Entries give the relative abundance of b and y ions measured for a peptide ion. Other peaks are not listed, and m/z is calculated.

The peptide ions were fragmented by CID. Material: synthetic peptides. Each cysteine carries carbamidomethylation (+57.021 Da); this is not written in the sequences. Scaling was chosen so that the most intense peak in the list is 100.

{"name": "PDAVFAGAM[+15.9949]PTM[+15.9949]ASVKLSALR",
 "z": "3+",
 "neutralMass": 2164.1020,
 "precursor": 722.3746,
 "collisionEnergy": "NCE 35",
 "mass": [213.087,284.124,383.193,446.272,530.261,559.356,596.840,601.298,645.366,658.320,687.451,754.402,782.913,786.520,818.431,860.426,873.552,876.392,891.966,941.500,944.589,977.018,1034.532,1289.725],
 "rel": [3,13,15,2,10,2,1,17,11,4,8,12,71,13,57,20,1,6,100,13,3,14,5,2],
 "ann": ["b(2)","b(3)","b(4)","y(4)","b(5)","y(5)","y(11)(2+)","b(6)","y(12)(2+)","b(7)","y(6)","y(14)(2+)","y(15)(2+)","y(7)","y(16)(2+)","b(17)(2+)","y(8)","b(9)","y(17)(2+)","y(18)(2+)","y(9)","y(19)(2+)","y(20)(2+)","y(12)"]}

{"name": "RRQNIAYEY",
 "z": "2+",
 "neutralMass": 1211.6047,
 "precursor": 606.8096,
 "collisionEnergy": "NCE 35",
 "mass": [182.081,278.159,311.124,313.210,334.701,370.220,441.268,451.751,474.187,516.273,555.311,668.395,739.432,902.495,1056.511],
 "rel": [2,3,4,3,5,11,2,26,2,100,3,1,2,1,2],
 "ann": ["y(1)","b(4)(2+)","y(2)","b(2)","b(5)(2+)","b(6)(2+)","b(3)","b(7)(2+)","y(3)","b(8)(2+)","b(4)","b(5)","b(6)","b(7)","y(8)"]}

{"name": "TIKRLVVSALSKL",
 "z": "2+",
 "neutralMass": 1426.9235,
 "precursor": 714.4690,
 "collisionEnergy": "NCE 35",
 "mass": [260.197,347.229,356.247,359.229,405.782,408.763,449.298,460.313,484.816,499.335,531.350,541.358,584.874,607.403,612.419,618.382,648.922,663.945,810.556,816.519,897.588,929.603,968.625,1081.709,1085.704,1168.741],
 "rel": [5,6,2,3,1,1,1,3,3,3,4,8,16,5,5,9,100,3,20,2,6,1,13,41,2,23],
 "ann": ["y(2)","y(3)","b(6)(2+)","y(7)(2+)","b(7)(2+)","y(8)(2+)","b(8)(2+)","y(4)","b(9)(2+)","b(4)","y(5)","b(10)(2+)","b(11)(2+)","y(11)(2+)","b(5)","y(6)","b(12)(2+)","y(12)(2+)","b(7)","y(8)","b(8)","y(9)","b(9)","b(10)","y(10)","b(11)"]}

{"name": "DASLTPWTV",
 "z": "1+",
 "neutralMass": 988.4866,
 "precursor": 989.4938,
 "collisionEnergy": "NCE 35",
 "mass": [387.187,405.213,488.235,502.266,585.288,603.314,716.398,771.367,803.430,872.415],
 "rel": [2,1,4,100,3,15,4,11,4,26],
 "ann": ["b(4)","y(3)","b(5)","y(4)","b(6)","y(5)","y(6)","b(7)","y(7)","b(8)"]}